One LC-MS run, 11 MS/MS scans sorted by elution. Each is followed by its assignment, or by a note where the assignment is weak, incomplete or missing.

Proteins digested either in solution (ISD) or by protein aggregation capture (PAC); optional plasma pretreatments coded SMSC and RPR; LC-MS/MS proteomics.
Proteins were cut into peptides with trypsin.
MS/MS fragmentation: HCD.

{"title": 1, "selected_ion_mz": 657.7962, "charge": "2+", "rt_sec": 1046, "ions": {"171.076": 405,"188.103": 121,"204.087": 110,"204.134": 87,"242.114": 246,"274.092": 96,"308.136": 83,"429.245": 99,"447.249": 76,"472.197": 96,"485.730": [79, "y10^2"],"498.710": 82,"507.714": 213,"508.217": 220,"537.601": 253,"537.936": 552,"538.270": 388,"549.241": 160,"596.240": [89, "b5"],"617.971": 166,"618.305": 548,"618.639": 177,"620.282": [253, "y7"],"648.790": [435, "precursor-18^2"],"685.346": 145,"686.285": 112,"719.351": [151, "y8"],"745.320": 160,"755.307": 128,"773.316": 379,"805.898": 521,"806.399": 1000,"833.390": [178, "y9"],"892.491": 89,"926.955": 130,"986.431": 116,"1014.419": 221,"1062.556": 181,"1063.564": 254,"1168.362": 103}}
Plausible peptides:
1. ENTHNVGAGGC(cam)AK (good, 85%)
Molecular formula: C51H83N19O20S | Neutral mass: 1313.578 Da | Specificity: one end was not made by the enzyme | Order not fixed by the main ion series: E1-T3, G7-K13

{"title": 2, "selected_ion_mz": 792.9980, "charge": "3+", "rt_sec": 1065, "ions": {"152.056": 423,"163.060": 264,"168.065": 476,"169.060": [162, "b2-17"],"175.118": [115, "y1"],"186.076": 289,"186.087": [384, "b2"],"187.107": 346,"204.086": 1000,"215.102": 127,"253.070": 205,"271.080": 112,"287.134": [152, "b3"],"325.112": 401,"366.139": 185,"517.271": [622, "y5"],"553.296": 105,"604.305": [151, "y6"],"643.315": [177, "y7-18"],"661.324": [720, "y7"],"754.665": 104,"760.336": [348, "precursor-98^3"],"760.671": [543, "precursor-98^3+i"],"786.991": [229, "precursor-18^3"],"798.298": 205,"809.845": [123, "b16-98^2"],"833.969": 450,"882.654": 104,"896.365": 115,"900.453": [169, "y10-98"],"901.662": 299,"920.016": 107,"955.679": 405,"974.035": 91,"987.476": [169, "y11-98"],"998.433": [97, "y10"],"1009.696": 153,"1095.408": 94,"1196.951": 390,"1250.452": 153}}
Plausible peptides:
1. GQTPNHNQQDGDSGS(ph)LGSPSASR (good, 85%)
Molecular formula: C89H142N33O42P | Neutral mass: 2375.972 Da | Order not fixed by the main ion series: G1-Q2, P4-S13, G14-L16, P19-S22

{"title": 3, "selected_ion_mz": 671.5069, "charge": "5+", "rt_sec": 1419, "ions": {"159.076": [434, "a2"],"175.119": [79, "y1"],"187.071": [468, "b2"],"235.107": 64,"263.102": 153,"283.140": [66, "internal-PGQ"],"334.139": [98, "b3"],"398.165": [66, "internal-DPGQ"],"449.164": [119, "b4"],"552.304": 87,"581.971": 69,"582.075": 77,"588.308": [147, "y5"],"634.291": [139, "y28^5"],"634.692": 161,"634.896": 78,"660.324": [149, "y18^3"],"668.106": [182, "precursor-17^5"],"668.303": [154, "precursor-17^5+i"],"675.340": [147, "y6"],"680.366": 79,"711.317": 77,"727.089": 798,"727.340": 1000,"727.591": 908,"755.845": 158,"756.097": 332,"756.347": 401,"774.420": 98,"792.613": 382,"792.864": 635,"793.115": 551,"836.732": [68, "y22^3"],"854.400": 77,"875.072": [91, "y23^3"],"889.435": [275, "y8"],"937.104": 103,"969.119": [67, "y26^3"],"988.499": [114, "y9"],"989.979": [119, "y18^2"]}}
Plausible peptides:
1. GEFDPGQDTYQHPPKDSSGQH(cam)VDVSPTSQR (speculative, 20%)
2. GEFDPGQDTYQHPPK(cam)DSSGQHVDVSPTSQR (speculative, 15%)
Neutral mass: 3352.498 Da

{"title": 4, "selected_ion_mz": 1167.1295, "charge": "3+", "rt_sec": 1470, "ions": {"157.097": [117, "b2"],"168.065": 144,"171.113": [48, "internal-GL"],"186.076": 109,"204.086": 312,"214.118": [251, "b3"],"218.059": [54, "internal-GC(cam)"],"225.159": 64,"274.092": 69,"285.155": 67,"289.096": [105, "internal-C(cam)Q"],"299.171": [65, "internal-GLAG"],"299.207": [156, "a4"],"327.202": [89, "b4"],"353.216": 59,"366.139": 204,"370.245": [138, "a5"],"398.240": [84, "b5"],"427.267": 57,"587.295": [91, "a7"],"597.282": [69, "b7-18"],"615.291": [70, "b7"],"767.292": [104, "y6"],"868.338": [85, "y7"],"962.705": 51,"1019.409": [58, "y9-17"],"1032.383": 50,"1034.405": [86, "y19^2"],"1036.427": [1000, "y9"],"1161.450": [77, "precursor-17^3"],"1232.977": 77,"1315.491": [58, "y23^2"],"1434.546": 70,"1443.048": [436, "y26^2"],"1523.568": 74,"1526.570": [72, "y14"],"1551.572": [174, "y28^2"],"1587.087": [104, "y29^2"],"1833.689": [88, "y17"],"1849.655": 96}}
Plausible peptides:
1. GVGLAGC(cam)PSAC(cam)QC(cam)NPHGSYGGTC(cam)DPATGQC(cam)SC(cam)R (good, 90%)
Molecular formula: C135H211N47O51S6 | Neutral mass: 3498.367 Da | Order not fixed by the main ion series: G1-V2, G6-C7, P8-A10, C11-N14, P15-H16, G17-Y19, G20-D24, P25-A26, G28-R33

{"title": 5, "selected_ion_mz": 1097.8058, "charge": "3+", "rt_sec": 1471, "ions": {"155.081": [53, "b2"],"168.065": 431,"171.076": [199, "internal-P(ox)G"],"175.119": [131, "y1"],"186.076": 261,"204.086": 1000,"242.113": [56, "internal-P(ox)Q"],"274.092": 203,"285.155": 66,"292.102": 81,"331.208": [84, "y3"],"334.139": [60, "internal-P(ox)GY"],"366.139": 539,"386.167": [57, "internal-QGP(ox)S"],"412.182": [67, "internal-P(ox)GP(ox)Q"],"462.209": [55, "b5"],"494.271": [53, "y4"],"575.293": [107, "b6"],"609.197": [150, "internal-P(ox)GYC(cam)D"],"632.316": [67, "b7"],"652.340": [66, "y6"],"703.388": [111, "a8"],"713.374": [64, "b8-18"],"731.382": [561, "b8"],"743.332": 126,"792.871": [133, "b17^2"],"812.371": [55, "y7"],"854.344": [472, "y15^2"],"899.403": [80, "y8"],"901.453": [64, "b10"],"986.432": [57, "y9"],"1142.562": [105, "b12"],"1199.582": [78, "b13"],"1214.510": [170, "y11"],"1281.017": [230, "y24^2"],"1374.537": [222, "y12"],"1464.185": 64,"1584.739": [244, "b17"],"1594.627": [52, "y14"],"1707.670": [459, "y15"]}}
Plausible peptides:
1. GPP(ox)GHLGVP(ox)GP(ox)QGP(ox)SGQP(ox)GYC(cam)DP(ox)SSC(cam)SAYGVR (tentative, 60%)
2. GP(ox)PGHLGVP(ox)GP(ox)QGP(ox)SGQP(ox)GYC(cam)DP(ox)SSC(cam)SAYGVR (speculative, 10%)
Neutral mass: 3290.396 Da

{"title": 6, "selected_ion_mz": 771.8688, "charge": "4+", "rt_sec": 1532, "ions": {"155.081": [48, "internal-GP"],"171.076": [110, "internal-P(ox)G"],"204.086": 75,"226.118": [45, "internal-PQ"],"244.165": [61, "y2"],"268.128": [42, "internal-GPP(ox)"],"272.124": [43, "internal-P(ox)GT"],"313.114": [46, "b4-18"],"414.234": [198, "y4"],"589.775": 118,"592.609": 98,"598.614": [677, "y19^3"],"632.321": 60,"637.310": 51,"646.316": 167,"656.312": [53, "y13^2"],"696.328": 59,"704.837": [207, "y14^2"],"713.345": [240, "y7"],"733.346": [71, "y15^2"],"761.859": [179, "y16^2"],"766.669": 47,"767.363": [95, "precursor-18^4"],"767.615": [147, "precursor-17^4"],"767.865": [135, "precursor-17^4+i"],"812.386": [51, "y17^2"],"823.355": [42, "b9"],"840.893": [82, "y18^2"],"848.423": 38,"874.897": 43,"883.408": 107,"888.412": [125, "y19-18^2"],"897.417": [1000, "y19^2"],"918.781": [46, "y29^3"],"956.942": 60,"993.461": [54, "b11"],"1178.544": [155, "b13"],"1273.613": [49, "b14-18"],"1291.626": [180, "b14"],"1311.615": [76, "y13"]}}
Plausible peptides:
1. GDTGPP(ox)GPQGLQGLP(ox)GTGGPP(ox)GENGKP(ox)GEP(ox)GPK (speculative, 35%)
Neutral mass: 3083.446 Da

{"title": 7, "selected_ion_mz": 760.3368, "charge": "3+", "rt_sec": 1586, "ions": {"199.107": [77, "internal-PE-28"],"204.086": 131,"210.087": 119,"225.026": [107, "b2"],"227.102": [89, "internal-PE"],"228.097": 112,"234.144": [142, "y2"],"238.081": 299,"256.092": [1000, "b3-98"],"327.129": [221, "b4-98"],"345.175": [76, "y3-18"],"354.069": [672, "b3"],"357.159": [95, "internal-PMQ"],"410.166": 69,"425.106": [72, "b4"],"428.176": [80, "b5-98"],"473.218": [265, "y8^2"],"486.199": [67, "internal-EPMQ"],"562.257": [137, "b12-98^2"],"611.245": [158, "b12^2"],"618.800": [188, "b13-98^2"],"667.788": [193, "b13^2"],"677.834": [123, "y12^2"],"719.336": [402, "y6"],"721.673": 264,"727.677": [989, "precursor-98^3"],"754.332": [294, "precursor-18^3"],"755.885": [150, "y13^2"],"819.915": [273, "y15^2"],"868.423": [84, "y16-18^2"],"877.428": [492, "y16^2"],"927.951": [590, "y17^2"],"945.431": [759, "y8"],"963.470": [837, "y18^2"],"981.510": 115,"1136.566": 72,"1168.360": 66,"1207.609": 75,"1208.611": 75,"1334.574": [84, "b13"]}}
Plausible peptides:
1. S(ph)GEATDGARPQALPEPMQESK (firm, 98%)
Molecular formula: C90H148N27O38PS | Neutral mass: 2277.989 Da | Order not fixed by the main ion series: S1-G2, G7-A8, P10-A12, P14-E15, P16-E19, S20-K21

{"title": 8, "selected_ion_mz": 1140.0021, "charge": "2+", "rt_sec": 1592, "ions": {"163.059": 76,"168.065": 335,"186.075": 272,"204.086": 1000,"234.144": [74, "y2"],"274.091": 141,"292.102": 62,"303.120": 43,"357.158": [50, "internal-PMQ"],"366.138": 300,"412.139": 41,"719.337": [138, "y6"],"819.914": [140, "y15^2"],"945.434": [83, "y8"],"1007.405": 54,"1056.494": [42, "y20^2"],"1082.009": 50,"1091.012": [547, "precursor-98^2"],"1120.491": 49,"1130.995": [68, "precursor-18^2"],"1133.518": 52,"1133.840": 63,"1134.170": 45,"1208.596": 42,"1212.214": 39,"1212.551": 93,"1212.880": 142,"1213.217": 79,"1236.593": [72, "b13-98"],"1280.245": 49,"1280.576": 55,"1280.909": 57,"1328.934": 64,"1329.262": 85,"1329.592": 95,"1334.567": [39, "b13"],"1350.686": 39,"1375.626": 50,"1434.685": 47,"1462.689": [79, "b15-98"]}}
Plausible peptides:
1. S(ph)GEATDGARPQALPEPMQESK (good, 85%)
Molecular formula: C90H148N27O38PS | Neutral mass: 2277.990 Da | Order not fixed by the main ion series: G2-D6, G7-L13, P14-E15, P16-E19, S20-K21

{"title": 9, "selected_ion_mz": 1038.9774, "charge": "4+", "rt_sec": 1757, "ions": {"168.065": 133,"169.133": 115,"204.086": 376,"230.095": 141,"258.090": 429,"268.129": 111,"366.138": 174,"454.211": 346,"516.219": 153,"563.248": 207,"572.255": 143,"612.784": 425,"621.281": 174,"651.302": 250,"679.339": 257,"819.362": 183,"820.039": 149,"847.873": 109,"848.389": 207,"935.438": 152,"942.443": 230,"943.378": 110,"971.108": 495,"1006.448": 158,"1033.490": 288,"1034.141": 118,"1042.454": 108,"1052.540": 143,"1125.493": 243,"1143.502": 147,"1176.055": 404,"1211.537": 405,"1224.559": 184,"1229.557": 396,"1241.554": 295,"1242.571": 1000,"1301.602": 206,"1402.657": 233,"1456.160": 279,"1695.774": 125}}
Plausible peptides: no peptide assigned
Neutral mass: 4151.880 Da

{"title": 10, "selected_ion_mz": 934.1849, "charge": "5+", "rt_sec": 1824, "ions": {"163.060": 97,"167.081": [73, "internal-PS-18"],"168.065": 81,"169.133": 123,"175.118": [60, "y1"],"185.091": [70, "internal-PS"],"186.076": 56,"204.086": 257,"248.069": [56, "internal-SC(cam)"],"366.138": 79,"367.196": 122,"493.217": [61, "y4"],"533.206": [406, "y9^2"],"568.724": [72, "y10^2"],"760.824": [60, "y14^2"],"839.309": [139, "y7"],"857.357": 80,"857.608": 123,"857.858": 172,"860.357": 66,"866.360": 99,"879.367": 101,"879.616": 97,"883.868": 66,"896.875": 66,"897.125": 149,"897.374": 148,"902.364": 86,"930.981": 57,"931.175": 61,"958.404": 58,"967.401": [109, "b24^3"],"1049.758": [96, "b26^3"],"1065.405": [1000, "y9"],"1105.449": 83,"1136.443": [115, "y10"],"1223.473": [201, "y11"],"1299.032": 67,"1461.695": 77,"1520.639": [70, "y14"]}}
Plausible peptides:
1. RP(ox)DFC(cam)PLQC(cam)PAHSHYELC(cam)GDSC(cam)PVSC(cam)PSLSAPEGC(cam)ESAC(cam)R (speculative, 10%)
2. RPDFC(cam)P(ox)LQC(cam)PAHSHYELC(cam)GDSC(cam)PVSC(cam)PSLSAPEGC(cam)ESAC(cam)R (speculative, 10%)
3. RPDFC(cam)PLQC(cam)P(ox)AHSHYELC(cam)GDSC(cam)PVSC(cam)PSLSAPEGC(cam)ESAC(cam)R (speculative, 10%)
4. RPDFC(cam)PLQC(cam)PAHSHYELC(cam)GDSC(cam)P(ox)VSC(cam)PSLSAPEGC(cam)ESAC(cam)R (speculative, 10%)
Neutral mass: 4665.888 Da

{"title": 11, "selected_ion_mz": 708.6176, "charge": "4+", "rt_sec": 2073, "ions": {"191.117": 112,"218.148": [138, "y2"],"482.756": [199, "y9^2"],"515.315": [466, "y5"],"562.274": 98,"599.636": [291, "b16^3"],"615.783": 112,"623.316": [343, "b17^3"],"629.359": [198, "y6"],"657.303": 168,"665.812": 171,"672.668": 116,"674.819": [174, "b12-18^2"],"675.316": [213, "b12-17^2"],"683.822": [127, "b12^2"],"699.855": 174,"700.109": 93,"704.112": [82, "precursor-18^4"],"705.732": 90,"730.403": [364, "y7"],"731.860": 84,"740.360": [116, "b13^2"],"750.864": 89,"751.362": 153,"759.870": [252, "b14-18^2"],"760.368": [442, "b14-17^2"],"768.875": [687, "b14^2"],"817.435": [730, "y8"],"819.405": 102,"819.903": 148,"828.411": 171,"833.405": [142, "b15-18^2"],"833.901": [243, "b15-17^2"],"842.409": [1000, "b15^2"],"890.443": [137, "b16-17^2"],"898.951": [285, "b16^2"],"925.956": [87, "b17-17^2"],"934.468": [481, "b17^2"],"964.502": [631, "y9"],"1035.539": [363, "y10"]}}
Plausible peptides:
1. QLHYVGH(cam)SQGTTIGFIAFSTNPSLAK (speculative, 20%)
2. QLH(cam)YVGHSQGTTIGFIAFSTNPSLAK (speculative, 15%)
Neutral mass: 2830.441 Da